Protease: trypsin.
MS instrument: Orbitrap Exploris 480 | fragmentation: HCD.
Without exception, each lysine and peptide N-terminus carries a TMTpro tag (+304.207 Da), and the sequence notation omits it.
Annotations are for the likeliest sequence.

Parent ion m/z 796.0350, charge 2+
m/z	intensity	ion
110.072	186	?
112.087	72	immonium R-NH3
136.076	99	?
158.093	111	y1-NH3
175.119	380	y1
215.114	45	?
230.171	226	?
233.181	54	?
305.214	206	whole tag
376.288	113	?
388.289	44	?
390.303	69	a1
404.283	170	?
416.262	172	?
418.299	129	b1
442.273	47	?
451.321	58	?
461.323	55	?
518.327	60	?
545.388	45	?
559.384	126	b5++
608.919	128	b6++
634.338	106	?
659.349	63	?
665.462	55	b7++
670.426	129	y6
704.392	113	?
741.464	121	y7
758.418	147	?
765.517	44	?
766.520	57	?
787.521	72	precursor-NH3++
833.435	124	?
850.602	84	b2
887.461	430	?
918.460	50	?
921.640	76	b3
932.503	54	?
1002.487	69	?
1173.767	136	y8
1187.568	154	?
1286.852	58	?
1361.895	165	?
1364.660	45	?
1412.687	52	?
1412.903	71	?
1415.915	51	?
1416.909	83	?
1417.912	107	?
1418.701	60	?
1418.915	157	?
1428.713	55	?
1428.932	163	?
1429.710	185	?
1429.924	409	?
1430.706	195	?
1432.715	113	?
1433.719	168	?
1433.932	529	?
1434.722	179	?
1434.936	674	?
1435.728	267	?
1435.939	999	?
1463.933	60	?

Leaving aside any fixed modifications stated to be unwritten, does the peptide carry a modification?
Modifications to report: none.

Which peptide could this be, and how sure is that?
IKAPVVLSR
Conf.: 99%
Other candidates: -
Further peaks fit a co-eluting peptide: VNADEVGGEALGR/2 at m/z 795.93, with y4 416.262, b2 518.327, y7 659.349, b4 704.392, y8 758.418, b5 833.435, y9 887.461, b6 932.503, y10 1002.487, y12 1187.568